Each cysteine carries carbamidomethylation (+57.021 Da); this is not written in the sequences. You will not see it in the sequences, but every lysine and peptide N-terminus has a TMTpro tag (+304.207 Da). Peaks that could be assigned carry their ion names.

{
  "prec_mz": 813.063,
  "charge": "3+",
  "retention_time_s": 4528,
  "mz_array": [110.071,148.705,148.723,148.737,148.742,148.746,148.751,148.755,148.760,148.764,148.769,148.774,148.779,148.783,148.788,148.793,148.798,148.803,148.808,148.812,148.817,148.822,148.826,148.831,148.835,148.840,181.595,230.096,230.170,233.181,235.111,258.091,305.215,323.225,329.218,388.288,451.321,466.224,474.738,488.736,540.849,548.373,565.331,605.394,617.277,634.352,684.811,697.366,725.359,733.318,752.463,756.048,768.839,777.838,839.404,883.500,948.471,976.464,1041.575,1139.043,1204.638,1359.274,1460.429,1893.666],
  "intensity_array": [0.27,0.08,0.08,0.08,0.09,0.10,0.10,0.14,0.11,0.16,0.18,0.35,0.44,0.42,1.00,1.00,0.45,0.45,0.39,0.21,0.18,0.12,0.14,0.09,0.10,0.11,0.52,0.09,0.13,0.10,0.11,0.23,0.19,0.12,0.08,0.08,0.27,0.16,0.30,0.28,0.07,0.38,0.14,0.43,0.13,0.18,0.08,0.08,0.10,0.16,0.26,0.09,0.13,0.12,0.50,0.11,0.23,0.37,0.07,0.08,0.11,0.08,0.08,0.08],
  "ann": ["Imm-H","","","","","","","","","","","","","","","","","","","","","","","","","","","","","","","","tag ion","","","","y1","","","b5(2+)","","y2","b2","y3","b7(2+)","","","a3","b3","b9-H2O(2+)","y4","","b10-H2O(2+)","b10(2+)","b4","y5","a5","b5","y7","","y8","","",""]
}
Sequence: PYCNHPCYSAMFGPK [0.99]
Chemical formula: C97[13C]14H163N23[15N]4O28S3
Share of listed intensity explained: 32%
Bond coverage: 11 of 14
From protein: Cysteine-rich protein 1 (Crip1, P63254)
Position in protein: 50-64
Taxon: Mus musculus

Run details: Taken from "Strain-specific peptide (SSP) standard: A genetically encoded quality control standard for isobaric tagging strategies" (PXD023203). The sample was obtained from Mus musculus. The sample: material: liver; mixed channels: liver from 8 mouse strains (129S1/SvImJ, A/J, C57BL/6J, CAST/EiJ, NOD/ShiLtJ, NZO/HlLtJ, PWK/PhJ, WSB/EiJ). The digesting enzyme was trypsin. Fragmentation: HCD; instrument: Orbitrap Eclipse.